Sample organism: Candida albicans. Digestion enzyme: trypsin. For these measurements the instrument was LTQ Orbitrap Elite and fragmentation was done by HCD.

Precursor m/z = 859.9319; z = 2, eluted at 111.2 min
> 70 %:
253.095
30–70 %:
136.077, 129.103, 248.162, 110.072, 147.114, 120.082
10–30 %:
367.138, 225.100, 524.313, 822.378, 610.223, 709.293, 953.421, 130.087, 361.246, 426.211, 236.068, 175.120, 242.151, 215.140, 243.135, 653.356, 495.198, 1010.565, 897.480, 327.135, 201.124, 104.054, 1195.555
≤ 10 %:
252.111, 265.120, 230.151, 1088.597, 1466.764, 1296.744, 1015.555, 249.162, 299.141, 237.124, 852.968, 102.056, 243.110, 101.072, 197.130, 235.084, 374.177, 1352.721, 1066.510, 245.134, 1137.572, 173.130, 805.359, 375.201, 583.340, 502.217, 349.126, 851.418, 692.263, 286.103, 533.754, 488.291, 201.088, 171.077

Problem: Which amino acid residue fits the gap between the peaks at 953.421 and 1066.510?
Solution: The gap comes to 113.089. The residue that fits is leucine or isoleucine (L/I), residue mass 113.084.

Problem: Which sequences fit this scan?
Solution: DHNQDVIMIEYLTK
Match confidence: 99%
Close rivals: -

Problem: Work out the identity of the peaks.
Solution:
  101.072 immonium Q
  102.056 immonium E
  104.054 immonium M
  110.072 immonium H
  129.103 y1-H2O
  130.087 y1-NH3
  136.077 immonium Y
  147.114 y1
  197.130 int(LT-H2O)
  215.140 int(LT)
  225.100 a2
  230.151 y2-H2O
  235.084 b2-H2O
  243.110 int(NQ)
  243.135 int(IE)
  245.134 int(IM)
  248.162 y2
  252.111 int(HN)
  253.095 b2
  349.126 b3-H2O
  361.246 y3
  367.138 b3
  374.177 int(MIE)
  495.198 b4
  524.313 y4
  533.754 b9 2+
  610.223 b5
  653.356 y5
  692.263 b6-NH3
  709.293 b6
  805.359 b7-NH3
  822.378 b7
  851.418 p-NH3 2+
  897.480 y7
  953.421 b8
  1010.565 y8
  1066.510 b9
  1195.555 b10
  1352.721 y11
  1466.764 y12

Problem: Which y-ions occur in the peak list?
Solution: y1, y2, y3, y4, y5, y7, y8, y11 and y12.

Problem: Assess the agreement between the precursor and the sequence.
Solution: Theory gives m/z 859.9245; the error is then +8.6 ppm.

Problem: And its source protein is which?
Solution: JAB1/MPN/MOV34 metalloenzyme domain-containing protein (CAALFM_C502660CA, Q5AG96), residues 300 to 313.

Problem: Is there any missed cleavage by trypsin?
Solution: Missed sites: 0.